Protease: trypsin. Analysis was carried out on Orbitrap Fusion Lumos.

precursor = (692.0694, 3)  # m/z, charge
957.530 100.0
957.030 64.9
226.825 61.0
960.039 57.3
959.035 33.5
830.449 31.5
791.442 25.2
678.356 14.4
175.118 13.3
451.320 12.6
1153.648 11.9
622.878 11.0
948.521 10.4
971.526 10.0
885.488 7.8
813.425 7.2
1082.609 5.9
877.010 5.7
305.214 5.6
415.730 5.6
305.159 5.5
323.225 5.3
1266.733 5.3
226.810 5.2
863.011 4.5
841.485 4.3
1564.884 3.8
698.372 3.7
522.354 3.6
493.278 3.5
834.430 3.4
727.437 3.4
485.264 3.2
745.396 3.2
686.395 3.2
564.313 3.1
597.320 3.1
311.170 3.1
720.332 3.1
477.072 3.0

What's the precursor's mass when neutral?
The m/z less the proton mass (1.00728), all multiplied by 3, is 2073.186 Da.

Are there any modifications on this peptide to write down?
Yes, as follows: a TMTpro tag on the N-terminus.

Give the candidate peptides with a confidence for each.
1. [TMTpro]-GMAGGLIAIRPPVGSAFR (99%)

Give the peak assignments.
y1 = 175.118 | y8 = 830.449 | y8^2 = 415.730 | y14^2 = 727.437 | b2 = 493.278 | b3 = 564.313 | b5 = 678.356 | b6 = 791.442 | b10^2 = 622.878 | b15^2 = 841.485 | b16^2 = 877.010 | y2-NH3 = 305.159 | y8-NH3 = 813.425 | y9-NH3^2 = 485.264 | y10-NH3 = 1082.609 | y11-NH3 = 1153.648 | y12-NH3 = 1266.733 | y16-NH3 = 1564.884 | p-NH3^3 = 686.395 | whole tag = 305.214